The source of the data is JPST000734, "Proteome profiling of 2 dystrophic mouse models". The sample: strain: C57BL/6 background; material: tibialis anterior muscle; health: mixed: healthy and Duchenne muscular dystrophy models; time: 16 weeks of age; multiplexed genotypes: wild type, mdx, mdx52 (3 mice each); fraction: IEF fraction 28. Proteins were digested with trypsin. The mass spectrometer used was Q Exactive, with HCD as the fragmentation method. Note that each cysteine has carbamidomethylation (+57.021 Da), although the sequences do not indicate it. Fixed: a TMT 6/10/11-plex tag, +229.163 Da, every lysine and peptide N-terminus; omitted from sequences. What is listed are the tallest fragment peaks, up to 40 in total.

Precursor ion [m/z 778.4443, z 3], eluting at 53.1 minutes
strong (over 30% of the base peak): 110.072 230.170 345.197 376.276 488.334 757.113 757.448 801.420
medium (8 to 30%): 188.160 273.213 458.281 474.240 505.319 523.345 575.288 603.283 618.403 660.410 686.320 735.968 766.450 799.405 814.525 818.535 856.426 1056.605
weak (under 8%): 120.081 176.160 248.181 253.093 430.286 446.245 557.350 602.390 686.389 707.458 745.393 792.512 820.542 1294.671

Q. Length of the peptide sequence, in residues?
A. Residue count: 14.

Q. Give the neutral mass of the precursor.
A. 2332.311 Da, found by subtracting 1.00728 from the m/z and multiplying the difference by 3.

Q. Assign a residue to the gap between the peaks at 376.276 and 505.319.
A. A residue mass of 129.043, that of glutamate (E), matches the observed gap of 129.043.

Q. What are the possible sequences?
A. DEEM(+15.99)IGPILDKLEK (99%)

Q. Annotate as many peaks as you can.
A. 376.276 y1, 505.319 y2, 618.403 y3, 488.334 y4^2, 602.390 y6^2, 707.458 y8^2, 735.968 y9^2, 792.512 y10^2, 345.197 b1, 474.240 b2, 603.283 b3, 686.320 b4-64, 799.405 b5-64, 856.426 b6-64, 1294.671 b10-64, 446.245 a2, 575.288 a3, 757.113 precursor-64^3, 230.170 intact tag, 757.448 precursor-64^3 M+1

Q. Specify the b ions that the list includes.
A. b1, b2 and b3.

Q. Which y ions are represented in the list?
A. y1, y2, y3, y4, y6, y8, y9 and y10.

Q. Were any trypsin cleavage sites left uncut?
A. 1 left uncut: after K11.